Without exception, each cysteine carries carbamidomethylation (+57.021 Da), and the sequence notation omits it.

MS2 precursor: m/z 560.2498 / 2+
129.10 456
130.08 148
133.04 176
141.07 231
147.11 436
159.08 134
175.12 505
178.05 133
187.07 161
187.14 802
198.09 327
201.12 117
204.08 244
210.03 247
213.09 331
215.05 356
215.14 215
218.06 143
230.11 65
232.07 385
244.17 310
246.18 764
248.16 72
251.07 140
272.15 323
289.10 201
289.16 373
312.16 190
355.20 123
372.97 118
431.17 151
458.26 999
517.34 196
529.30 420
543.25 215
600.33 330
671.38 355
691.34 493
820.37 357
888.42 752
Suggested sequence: ACGCAAAPDVK (confidence 99%)
Modified residues: only the fixed ones; Formula: C44H74N14O16S2; Mass error: +0.2 ppm; Species: Homo sapiens; Order taken from the database: A1-C2, P8-D9
Assigned peaks: y(1)-H2O+ (129.10); y(1)-NH3+ (130.08); Imm-C(cam) (133.04); y(1)+ (147.11); a(2)+ (204.08); internal PD (213.09); internal CG (218.06); b(2)+ (232.07); y(2)+ (246.18); b(3)+ (289.10); internal PDV (312.16); y(4)+ (458.26); y(5)+ (529.30); y(6)+ (600.33); y(7)+ (671.38); y(9)+ (888.42)

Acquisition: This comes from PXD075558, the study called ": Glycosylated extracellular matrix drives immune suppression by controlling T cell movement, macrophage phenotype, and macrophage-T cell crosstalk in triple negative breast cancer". Sample from Homo sapiens. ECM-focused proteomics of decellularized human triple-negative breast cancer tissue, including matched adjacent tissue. The proteins underwent trypsin digestion. Instrument for these spectra: Q Exactive.